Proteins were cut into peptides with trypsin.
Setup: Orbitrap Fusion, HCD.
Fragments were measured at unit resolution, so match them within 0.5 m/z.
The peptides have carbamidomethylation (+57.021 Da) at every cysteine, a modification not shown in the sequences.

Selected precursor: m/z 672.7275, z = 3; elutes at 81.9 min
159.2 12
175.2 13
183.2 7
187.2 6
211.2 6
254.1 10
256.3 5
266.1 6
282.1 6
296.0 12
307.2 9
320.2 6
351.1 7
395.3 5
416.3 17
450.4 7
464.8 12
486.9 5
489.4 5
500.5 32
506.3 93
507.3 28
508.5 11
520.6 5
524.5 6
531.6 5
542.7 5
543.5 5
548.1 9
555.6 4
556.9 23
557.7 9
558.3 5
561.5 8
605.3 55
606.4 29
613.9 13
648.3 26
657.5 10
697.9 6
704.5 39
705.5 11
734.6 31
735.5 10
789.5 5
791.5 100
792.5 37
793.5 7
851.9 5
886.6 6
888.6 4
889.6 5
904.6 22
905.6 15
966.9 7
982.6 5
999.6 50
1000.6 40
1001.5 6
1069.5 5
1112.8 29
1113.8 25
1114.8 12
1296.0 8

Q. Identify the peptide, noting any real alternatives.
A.
1. SVSLHPLPPAILSVVPAYR (0.99)

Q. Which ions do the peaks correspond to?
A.
a2 159.2
y1 175.2
b2 187.2
b3-H2O 256.3
y2-H2O 320.2
b8++ 416.3
b9++ 464.8
y4-NH3 489.4
b10++ 500.5
y4 506.3
y4 M+1 507.3
b5 524.5
b11-H2O++ 548.1
b11++ 556.9
y5 605.3
y5 M+1 606.4
y6 704.5
y6 M+1 705.5
b7 734.6
b7 M+1 735.5
y7 791.5
y7 M+1 792.5
y8-H2O 886.6
y8 904.6
y8 M+1 905.6
b10 999.6
b10 M+1 1000.6
b11 1112.8
b11 M+1 1113.8

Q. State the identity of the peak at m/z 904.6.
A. m/z 904.6: y8, the last 8 residues (LSVVPAYR), charge 1+.

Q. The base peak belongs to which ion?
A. What appears at m/z 791.5 is y7, namely the last 7 residues (SVVPAYR), charge 1+.

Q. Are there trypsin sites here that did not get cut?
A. No, none.